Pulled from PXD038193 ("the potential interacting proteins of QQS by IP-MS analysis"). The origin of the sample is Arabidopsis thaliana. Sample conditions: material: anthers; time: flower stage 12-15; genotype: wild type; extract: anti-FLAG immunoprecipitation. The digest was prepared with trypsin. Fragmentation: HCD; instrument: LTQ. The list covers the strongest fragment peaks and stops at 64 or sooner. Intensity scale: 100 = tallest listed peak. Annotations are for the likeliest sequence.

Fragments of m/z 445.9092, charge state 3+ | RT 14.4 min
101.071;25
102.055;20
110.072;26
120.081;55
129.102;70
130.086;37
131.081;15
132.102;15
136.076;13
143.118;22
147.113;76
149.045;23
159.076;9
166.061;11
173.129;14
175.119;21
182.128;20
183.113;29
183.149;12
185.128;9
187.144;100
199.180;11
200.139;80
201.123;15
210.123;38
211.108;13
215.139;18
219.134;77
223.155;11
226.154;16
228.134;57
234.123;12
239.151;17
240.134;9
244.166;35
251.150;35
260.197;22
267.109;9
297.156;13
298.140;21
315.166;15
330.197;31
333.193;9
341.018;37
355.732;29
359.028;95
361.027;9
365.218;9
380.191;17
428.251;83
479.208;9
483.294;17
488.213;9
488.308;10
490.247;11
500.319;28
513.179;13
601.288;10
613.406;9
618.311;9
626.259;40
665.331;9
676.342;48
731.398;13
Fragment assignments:
147.113,y1+ +K
244.166,y2+ +P
500.319,y4+ +QK
613.406,y5+ +L
355.732,y6++ +P
251.150,b2+ +LH
380.191,b3+ +E
626.259,b5+ +MD
129.102,y1-H2O+
130.086,y1-NH3+
226.154,y2-H2O+
483.294,y4-NH3+
223.155,a2+
513.179,internal HEMD
101.071,imm. Q
102.055,imm. E
110.072,imm. H
Assignment: LHEMDPLQKPK (prob. 0.99)
Modified residues: none
Mass error: +3.1 ppm
Intensity explained: 30%
Cleavages seen: 7 of 10
Observed mass: 1334.706 Da
Order not shown by the fragments: L1-H2, M4-D5, Q8-K9